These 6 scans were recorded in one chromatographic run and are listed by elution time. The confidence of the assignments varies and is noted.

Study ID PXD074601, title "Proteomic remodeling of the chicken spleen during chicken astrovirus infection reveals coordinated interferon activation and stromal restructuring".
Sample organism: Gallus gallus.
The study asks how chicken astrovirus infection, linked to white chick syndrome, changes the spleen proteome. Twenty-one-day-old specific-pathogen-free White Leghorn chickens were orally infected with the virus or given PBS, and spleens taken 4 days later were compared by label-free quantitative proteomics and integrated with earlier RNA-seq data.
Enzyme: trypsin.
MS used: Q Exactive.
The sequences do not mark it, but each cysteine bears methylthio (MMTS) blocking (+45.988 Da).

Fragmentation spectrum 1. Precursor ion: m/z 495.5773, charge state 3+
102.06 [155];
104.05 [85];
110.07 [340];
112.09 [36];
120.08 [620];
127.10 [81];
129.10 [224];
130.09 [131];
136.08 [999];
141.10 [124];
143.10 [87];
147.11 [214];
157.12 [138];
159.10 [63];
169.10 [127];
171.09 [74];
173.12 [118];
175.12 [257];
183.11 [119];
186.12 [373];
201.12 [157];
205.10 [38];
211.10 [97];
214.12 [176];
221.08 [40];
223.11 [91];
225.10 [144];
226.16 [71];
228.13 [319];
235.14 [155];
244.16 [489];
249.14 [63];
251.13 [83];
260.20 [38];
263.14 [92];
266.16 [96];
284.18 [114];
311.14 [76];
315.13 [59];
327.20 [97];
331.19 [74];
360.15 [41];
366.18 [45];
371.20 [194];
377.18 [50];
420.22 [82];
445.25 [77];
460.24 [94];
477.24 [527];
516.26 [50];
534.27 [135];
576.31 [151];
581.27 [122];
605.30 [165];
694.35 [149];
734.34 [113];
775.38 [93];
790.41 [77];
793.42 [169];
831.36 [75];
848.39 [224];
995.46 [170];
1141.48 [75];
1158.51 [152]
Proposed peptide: INVYFNEAYSHK
Estimated confidence: almost certain, 99%
Modified residues: none
Calculated mass: 1483.7096 Da
Peak labels:
102.06: imm. E
110.07: imm. H
120.08: imm. F
129.10: y1-H2O
130.09: y1-NH3
136.08: imm. Y
147.11: y1
186.12: internal NV-CO
211.10: b2-NH3
214.12: internal NV
228.13: b2
235.14: internal VY-CO
263.14: internal VY
266.16: y2-H2O
311.14: internal YF
315.13: internal NEA
327.20: b3
371.20: y3
377.18: internal NVY
516.26: y4-H2O
534.27: y4
605.30: y5
734.34: y6
831.36: y7-NH3
848.39: y7
995.46: y8

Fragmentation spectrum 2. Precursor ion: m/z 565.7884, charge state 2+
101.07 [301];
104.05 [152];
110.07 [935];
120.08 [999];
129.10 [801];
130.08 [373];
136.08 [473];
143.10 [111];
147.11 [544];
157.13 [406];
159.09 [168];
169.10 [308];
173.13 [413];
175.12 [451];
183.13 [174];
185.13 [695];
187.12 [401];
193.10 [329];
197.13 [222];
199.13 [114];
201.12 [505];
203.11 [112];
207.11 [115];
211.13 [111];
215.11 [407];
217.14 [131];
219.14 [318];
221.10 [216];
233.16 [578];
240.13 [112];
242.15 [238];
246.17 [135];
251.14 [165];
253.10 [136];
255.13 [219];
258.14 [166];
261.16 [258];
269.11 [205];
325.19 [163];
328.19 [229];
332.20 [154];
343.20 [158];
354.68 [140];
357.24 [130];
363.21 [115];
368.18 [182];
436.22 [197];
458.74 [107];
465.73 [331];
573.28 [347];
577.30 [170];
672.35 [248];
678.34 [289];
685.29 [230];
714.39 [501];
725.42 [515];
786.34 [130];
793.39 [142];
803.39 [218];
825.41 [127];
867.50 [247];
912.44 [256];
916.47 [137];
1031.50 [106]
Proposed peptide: SIHDALCVVK
Estimated confidence: more likely than not, 75%
Peak labels:
110.07: imm. H
130.08: y1-NH3
147.11: y1
173.13: a2
201.12: b2
465.73: y8^2
793.39: y7
912.44: y8-H2O

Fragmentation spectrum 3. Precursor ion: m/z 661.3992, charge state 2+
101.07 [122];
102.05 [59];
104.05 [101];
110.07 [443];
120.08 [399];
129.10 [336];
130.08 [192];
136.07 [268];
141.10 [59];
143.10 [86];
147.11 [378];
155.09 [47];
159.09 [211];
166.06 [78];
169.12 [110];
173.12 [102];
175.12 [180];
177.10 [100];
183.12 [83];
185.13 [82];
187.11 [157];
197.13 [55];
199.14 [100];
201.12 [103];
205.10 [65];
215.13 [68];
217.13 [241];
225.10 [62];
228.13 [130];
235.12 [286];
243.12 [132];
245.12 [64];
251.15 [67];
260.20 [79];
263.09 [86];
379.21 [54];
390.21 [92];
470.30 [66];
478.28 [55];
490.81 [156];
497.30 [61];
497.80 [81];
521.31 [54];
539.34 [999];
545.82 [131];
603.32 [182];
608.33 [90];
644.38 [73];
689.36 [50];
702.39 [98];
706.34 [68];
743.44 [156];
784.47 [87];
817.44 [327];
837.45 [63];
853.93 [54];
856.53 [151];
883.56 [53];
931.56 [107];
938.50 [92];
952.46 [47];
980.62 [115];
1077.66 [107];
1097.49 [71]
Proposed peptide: MIPPVQVSPLIK
Estimated confidence: highly likely, 90%
Modified residues: none
Calculated mass: 1320.7839 Da
Peak labels:
104.05: imm. M
130.08: y1-NH3
147.11: y1
260.20: y2
490.81: y9^2
521.31: internal PPVQV
539.34: y10^2
883.56: y8
980.62: y9
1077.66: y10

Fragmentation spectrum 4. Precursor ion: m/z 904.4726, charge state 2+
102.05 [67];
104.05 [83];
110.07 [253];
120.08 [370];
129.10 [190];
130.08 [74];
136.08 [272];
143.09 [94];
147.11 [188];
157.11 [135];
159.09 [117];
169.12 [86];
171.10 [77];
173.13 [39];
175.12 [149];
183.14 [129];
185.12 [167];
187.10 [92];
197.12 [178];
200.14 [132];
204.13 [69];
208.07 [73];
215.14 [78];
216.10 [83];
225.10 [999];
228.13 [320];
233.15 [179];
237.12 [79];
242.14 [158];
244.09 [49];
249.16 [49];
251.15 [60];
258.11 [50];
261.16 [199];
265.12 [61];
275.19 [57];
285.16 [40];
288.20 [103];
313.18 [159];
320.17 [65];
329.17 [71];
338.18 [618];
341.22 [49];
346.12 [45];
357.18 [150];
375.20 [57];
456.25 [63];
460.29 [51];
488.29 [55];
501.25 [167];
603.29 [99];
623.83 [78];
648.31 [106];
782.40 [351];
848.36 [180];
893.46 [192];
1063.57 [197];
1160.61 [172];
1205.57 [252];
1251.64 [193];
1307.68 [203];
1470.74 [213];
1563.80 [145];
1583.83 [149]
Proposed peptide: SHLYFWTLEGNSLIK
Estimated confidence: highly likely, 90%
Modified residues: none
Calculated mass: 1806.9305 Da
Peak labels:
102.05: imm. E
110.07: imm. H
120.08: imm. F
129.10: y1-H2O
136.08: imm. Y
147.11: y1
159.09: imm. W
215.14: internal TL
225.10: b2
251.15: internal HL
320.17: b3-H2O
338.18: b3
501.25: b4
648.31: b5
1160.61: y10
1307.68: y11
1470.74: y12
1583.83: y13

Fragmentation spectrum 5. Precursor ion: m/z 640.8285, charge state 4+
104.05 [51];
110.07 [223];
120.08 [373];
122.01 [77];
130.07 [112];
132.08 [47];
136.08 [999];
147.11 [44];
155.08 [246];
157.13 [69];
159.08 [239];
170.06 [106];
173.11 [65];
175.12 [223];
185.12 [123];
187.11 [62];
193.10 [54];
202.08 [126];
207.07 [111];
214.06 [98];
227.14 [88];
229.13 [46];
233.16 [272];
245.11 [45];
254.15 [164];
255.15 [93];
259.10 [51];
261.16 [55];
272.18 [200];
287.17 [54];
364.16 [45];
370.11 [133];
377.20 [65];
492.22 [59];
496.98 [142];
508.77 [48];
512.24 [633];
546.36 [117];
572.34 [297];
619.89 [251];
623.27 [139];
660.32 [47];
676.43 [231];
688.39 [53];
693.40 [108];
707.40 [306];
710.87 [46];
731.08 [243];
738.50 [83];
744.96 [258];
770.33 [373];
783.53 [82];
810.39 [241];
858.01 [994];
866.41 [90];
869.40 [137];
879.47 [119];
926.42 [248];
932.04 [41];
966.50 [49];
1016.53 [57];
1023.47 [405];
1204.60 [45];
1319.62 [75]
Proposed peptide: CGYAGSNFPEHIFPALVGRPIIR
Estimated confidence: highly likely, 90%
Modified residues: only the fixed ones
Calculated mass: 2559.2879 Da
Peak labels:
110.07: imm. H
120.08: imm. F
122.01: a1
136.08: imm. Y
202.08: internal SN
259.10: internal GSN
261.16: internal IF
364.16: internal PEH
496.98: y13^3
546.36: y10^2
572.34: y15^3
619.89: y11^2
676.43: y12^2
688.39: y18^3
707.40: y19^3
731.08: y20^3
744.96: y13^2
858.01: y15^2
1023.47: b19-NH3^2

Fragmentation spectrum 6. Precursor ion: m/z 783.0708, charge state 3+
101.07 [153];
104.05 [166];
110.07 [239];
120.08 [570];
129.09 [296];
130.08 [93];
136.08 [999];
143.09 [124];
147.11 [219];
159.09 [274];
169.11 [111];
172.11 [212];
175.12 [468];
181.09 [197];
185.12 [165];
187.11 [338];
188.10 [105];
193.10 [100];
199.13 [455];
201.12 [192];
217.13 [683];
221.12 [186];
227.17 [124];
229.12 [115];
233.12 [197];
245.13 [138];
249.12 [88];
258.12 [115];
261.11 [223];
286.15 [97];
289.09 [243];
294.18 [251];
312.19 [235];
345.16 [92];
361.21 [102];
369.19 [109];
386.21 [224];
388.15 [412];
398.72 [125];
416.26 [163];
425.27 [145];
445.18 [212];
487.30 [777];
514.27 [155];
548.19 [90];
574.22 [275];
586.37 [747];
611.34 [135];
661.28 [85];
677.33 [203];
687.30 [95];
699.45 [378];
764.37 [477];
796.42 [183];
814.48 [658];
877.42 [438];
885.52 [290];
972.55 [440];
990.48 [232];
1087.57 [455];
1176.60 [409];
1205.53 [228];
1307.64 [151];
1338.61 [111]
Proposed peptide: MIPTIIADNAGYDSADLVAQLR
Estimated confidence: almost certain, 99%
Modified residues: none
Calculated mass: 2346.1889 Da
Peak labels:
101.07: imm. Q
104.05: imm. M
136.08: imm. Y
175.12: y1
217.13: a2
245.13: b2
294.18: internal IPT-H2O
312.19: internal IPT
416.26: y3
425.27: internal IPTI
487.30: y4
586.37: y5
611.34: internal PTIIAD
699.45: y6
814.48: y7
885.52: y8
972.55: y9
1087.57: y10
1307.64: y12